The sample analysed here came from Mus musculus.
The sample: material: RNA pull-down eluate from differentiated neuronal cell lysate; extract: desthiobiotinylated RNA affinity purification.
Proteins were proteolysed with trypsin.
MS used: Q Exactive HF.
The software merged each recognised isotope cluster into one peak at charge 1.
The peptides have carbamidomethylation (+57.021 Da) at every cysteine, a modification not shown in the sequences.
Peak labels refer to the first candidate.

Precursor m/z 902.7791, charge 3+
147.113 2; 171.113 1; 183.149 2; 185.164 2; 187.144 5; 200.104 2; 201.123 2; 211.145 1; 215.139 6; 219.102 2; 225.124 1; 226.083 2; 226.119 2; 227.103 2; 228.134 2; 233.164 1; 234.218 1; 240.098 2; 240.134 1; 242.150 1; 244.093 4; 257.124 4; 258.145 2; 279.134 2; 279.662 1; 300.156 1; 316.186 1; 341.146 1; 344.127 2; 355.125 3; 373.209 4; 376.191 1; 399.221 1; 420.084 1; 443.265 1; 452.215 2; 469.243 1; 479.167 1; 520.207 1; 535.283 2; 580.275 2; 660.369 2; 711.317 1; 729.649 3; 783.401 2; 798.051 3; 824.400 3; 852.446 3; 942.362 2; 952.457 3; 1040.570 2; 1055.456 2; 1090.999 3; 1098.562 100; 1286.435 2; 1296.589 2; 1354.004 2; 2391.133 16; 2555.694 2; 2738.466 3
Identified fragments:
y(1)	147.113
internal-LP-CO	183.149
internal-QA	200.104
internal-LP	211.145
b(2)-H2O	226.083
internal-PE	227.103
internal-QL	242.150
b(2)	244.093
internal-QQ	257.124
y(2)-NH3	258.145
b(3)-H2O	355.125
internal-PPEQ	452.215
b(4)	520.207
internal-PPEQQ	580.275
internal-PPEQQM	711.317
b(7)	942.362
b(8)	1055.456
y(9)	1098.562
b(10)	1296.589
Assignment: ENEFYMQLLQQALPPEQQMLQK [0.90]
Modified residues: none
Formula: C120H188N30O37S2
Monoisotopic mass: 2705.3193 Da
Intensity explained: 59%
Bond coverage: 7 of 21
Observed mass: 2705.315 Da